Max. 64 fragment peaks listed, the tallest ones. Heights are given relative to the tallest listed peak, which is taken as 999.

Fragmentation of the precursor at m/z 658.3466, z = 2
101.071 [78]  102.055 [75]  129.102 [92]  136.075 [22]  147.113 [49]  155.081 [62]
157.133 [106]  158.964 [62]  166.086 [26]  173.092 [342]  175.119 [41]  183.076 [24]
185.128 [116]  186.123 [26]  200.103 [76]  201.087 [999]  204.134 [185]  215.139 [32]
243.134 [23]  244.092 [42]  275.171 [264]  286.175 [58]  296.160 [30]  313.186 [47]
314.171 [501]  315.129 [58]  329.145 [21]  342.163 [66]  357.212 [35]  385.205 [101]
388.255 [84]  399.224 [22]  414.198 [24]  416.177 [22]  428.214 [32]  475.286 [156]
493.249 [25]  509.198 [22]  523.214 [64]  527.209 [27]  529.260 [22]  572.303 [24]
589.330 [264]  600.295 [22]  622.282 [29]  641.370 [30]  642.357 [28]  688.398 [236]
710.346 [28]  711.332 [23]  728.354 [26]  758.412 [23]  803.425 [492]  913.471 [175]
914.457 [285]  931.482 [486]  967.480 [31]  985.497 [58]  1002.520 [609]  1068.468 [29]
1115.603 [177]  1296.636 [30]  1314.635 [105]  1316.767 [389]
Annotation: 147.113 y1, 204.134 y2, 275.171 y3, 388.255 y4, 475.286 y5, 589.330 y6, 688.398 y7, 803.425 y8, 931.482 y9, 1002.520 y10, 1115.603 y11, 201.087 b2, 314.171 b3, 385.205 b4, 129.102 y1-H2O, 186.123 y2-H2O, 572.303 y6-NH3, 913.471 y9-H2O, 914.457 y9-NH3, 985.497 y10-NH3, 493.249 y10-NH3++, 183.076 b2-H2O, 296.160 b3-H2O, 173.092 a2, 286.175 a3, 357.212 a4, 157.133 int(LA-CO), 185.128 int(LA), 200.103 int(AQ), 215.139 int(EL-CO), 243.134 int(EL), 244.092 int(QD), 313.186 int(LAQ), 315.129 int(AQD), 329.145 int(DVN), 414.198 int(AQDV), 416.177 int(DVNS), 428.214 int(LAQD), 101.071 Q immonium, 102.055 E immonium
Rank 1: AELAQDVNSLAGK, 99%
Theoretical neutral mass: 1314.6779 Da | Bonds covered: 11 of 12 | Neutral mass: 1314.679 Da

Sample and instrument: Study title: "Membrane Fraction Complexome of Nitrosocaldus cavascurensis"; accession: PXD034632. The sample is from Candidatus Nitrosocaldus cavascurensis. Recorded for this sample: material: cell membrane fraction; medium: freshwater medium with 1 mM ammonium chloride and 1 mM pyruvate; setting: bioreactor batch culture at 68 °C, pH 7.0; extract: n-dodecyl-beta-D-maltoside solubilized membrane proteins, blue-native PAGE gel bands. The proteins underwent trypsin digestion. Instrument: Q Exactive HF. Processing: isotope clusters collapsed and converted to charge 1; other peaks left as measured.